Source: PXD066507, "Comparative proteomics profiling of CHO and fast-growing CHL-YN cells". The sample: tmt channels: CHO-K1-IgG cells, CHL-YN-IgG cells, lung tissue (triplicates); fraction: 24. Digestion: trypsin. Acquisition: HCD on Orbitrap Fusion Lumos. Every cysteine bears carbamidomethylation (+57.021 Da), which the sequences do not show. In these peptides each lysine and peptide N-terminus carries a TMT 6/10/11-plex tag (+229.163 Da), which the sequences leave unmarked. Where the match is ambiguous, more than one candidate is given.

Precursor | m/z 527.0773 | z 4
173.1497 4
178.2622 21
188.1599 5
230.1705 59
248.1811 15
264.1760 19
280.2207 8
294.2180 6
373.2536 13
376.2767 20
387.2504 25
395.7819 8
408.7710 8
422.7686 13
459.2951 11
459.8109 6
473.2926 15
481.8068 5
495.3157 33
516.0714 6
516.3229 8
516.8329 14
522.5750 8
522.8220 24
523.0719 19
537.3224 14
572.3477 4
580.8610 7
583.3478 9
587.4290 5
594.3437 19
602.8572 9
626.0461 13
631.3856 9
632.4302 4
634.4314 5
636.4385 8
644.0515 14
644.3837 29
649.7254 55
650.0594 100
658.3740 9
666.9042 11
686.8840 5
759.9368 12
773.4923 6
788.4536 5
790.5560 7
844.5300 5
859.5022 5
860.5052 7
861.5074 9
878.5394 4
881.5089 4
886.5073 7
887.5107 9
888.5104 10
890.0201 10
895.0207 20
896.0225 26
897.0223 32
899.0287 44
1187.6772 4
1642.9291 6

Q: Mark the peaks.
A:
- whole tag, 230.1705
- b1 2+, 294.2180
- y1, 376.2767
- b3 2+, 387.2504
- y3 2+, 395.7819
- b4 2+, 422.7686
- y4 2+, 459.8109
- b5 2+, 473.2926
- y5 2+, 516.8329
- precursor-H2O 4+, 522.5750
- precursor-NH3 4+, 522.8220
- precursor-NH3 4+ 13C, 523.0719
- b6 2+, 537.3224
- y6-NH3 2+, 572.3477
- y6 2+, 580.8610
- b1, 587.4290
- b7 2+, 594.3437
- y7 2+, 631.3856
- b8 2+, 658.3740
- y8 2+, 666.9042
- b9 2+, 686.8840
- y10 2+, 759.9368
- b3, 773.4923
- y3, 790.5560
- b4, 844.5300
- b7, 1187.6772

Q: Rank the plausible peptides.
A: KGEATQNQGKK
Confidence: high, 99%
Not ruled out: none

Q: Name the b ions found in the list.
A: b1, b3, b4, b5, b6, b7, b8 and b9.